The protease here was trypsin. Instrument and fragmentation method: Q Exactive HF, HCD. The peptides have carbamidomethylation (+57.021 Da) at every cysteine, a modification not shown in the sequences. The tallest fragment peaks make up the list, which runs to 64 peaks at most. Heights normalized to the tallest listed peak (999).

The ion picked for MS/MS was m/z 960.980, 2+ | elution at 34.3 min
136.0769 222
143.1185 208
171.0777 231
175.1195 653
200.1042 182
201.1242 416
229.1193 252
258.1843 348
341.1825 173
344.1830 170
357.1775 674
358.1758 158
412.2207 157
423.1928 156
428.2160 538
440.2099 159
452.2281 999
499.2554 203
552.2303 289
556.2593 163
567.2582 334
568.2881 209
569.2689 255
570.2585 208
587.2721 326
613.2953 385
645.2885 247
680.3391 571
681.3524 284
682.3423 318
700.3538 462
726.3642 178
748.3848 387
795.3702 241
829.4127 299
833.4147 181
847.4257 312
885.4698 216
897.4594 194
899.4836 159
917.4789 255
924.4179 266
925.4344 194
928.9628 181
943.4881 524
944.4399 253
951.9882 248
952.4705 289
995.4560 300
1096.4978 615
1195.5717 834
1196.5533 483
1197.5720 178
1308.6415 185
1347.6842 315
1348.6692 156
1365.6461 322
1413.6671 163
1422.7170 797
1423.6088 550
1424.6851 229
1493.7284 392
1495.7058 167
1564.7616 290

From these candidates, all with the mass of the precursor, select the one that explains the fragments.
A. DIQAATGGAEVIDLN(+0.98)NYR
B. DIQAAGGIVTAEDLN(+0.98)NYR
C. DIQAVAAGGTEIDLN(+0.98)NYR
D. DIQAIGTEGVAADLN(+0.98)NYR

(B)

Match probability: 98%
Peak assignments:
136.0769  imm(Y)
175.1195  y1
200.1042  internal QA
201.1242  a2
229.1193  b2
357.1775  b3
428.2160  b4
452.2281  y3
499.2554  b5
567.2582  y4
613.2953  b7
680.3391  y5
795.3702  y6
924.4179  y7
952.4705  p-NH3^2
995.4560  y8
1096.4978  y9
1195.5717  y10
1308.6415  y11
1365.6461  y12
1493.7284  y14
1564.7616  y15